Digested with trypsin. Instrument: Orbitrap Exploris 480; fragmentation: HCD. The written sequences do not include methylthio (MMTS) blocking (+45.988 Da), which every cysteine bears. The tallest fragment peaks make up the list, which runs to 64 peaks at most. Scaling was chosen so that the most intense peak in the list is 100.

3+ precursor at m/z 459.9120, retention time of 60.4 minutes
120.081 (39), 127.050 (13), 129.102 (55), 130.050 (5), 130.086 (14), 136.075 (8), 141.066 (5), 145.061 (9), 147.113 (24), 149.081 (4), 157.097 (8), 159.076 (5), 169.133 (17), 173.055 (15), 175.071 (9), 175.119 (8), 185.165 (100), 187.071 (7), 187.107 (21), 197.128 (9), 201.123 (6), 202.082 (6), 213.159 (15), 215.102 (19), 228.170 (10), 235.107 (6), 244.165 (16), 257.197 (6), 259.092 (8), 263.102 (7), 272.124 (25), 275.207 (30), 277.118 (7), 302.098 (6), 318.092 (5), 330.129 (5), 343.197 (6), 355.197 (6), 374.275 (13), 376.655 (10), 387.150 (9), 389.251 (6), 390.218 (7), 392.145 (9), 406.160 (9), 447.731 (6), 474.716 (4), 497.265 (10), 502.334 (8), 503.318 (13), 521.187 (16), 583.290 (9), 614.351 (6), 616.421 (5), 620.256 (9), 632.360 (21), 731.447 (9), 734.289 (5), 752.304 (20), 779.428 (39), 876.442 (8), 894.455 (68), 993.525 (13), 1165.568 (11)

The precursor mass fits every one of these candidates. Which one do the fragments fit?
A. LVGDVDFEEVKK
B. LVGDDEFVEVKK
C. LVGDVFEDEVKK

Choose A, LVGDVDFEEVKK.

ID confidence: high, 99%
Ion assignments: 120.081 [imm(F)], 129.102 [y1-H2O], 130.086 [y1-NH3], 145.061 [internal-GD-CO], 147.113 [y1], 157.097 [internal-VG], 173.055 [internal-GD], 185.165 [a2], 187.107 [internal-DV-CO], 213.159 [b2], 215.102 [internal-DV], 228.170 [internal-VK], 235.107 [internal-DF-CO], 257.197 [y2-H2O], 259.092 [internal-EE], 263.102 [internal-DF], 272.124 [internal-VGD], 275.207 [y2], 277.118 [internal-FE], 330.129 [internal-DVD], 374.275 [y3], 387.150 [internal-GDVD], 390.218 [y6²⁺], 392.145 [internal-DFE], 406.160 [internal-FEE], 447.731 [y7²⁺], 497.265 [y8²⁺], 503.318 [y4], 521.187 [internal-DFEE], 583.290 [y10²⁺], 614.351 [y5-H2O], 632.360 [y5], 779.428 [y6], 876.442 [y7-H2O], 894.455 [y7], 993.525 [y8], 1165.568 [y10]